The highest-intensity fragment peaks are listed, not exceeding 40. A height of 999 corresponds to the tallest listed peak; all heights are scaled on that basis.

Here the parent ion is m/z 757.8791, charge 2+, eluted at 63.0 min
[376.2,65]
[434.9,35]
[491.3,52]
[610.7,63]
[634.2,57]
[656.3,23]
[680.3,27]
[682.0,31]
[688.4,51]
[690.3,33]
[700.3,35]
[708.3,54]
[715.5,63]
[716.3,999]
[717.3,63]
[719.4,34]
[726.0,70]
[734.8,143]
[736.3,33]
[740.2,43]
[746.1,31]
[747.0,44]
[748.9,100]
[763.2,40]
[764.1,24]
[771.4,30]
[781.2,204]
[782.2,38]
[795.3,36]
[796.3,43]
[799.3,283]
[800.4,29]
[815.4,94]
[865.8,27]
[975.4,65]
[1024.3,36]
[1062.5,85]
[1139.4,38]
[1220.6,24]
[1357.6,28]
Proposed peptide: FFSASC(cam)VPGADK(tmt)
Conf.: confident, 99%
Molecular formula: C65[13C]4H104N15[15N]O20S
Theoretical neutral mass: 1513.7438 Da
Share of listed intensity explained: 70%
Backbone bonds with an ion: 7 of 11
Organism: Homo sapiens
Order taken from the database: S3-A4, P8-A10
Fragment annotation: 376.2: y1, 491.3: y2, 610.7: y10++, 700.3: b6, 716.3: y5, 717.3: y5 isotope, 748.9: precursor-H2O++, 771.4: a7, 781.2: b7-H2O, 782.2: b7-H2O isotope, 799.3: b7, 800.4: b7 isotope, 815.4: y6, 975.4: y7, 1024.3: b10, 1062.5: y8, 1139.4: b11, 1220.6: y10

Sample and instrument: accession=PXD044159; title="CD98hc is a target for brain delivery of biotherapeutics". Organism of origin: Homo sapiens. Cleaved with trypsin. Instrument = Orbitrap Fusion; fragmentation = CID. Expect fragment mass errors of up to 0.5 m/z.